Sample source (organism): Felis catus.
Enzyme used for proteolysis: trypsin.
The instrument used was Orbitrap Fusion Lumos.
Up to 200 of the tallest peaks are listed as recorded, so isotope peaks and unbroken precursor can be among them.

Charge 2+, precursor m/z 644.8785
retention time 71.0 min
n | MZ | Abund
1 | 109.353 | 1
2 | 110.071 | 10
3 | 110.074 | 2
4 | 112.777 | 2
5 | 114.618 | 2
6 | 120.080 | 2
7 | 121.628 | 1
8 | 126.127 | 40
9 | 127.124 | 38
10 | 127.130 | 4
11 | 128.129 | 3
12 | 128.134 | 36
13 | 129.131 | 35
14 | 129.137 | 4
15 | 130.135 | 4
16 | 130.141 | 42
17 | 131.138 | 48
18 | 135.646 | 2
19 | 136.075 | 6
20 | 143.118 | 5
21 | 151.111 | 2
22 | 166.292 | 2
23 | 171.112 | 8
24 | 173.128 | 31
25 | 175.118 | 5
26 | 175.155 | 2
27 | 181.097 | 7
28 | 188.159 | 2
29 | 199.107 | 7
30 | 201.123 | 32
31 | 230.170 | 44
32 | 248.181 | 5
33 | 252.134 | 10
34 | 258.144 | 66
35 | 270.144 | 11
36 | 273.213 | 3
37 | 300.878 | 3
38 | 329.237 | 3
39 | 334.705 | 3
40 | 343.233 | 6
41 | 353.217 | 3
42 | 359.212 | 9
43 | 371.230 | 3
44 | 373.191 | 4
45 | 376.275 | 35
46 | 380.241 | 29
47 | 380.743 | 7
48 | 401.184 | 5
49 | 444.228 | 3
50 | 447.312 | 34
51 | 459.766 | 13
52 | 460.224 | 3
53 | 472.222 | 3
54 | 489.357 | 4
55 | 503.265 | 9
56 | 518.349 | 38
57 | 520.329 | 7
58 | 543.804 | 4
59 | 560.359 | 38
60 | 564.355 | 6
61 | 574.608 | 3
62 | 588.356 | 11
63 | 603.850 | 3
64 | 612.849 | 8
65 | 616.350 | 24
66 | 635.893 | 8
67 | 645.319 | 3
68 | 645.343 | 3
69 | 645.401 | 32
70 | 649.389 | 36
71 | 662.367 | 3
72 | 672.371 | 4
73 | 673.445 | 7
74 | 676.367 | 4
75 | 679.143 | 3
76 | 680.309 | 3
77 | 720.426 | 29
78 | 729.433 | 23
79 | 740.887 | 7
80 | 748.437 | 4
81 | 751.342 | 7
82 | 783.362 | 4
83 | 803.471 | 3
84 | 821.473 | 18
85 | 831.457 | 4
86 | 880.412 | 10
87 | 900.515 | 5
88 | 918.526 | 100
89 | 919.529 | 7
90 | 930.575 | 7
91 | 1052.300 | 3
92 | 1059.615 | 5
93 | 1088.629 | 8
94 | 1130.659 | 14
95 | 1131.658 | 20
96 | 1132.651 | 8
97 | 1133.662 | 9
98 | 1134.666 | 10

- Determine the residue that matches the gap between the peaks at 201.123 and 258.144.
  The gap equals 57.021 and corresponds to glycine (G), which has a residue mass of 57.021.

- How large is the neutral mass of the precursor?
  From (m/z − 1.00728) × 2 we get 1287.742 Da.

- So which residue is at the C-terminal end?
  Lysine, K.

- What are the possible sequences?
  TVGLPTAMAAK(+229.16)
Probability correct: 99%

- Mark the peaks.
  126.127 [tag reporter], 127.124 [tag reporter], 127.130 [tag reporter], 128.129 [tag reporter], 128.134 [tag reporter], 129.131 [tag reporter], 129.137 [tag reporter], 130.135 [tag reporter], 130.141 [tag reporter], 131.138 [tag reporter], 143.118 [internal GL-CO], 171.112 [internal GL], 173.128 [a2], 181.097 [internal PT-H2O], 199.107 [internal PT], 201.123 [b2], 230.170 [intact tag], 252.134 [internal PTA-H2O], 258.144 [b3], 270.144 [internal PTA], 343.233 [a4], 353.217 [b4-H2O], 371.230 [b4], 376.275 [y1], 401.184 [internal PTAM], 447.312 [y2], 459.766 [y7^2], 472.222 [internal PTAMA], 518.349 [y3], 649.389 [y4], 720.426 [y5], 803.471 [y6-H2O], 821.473 [y6], 900.515 [y7-H2O], 918.526 [y7], 919.529 [y7 isotope], 1088.629 [y9]

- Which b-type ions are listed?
  b2, b3 and b4.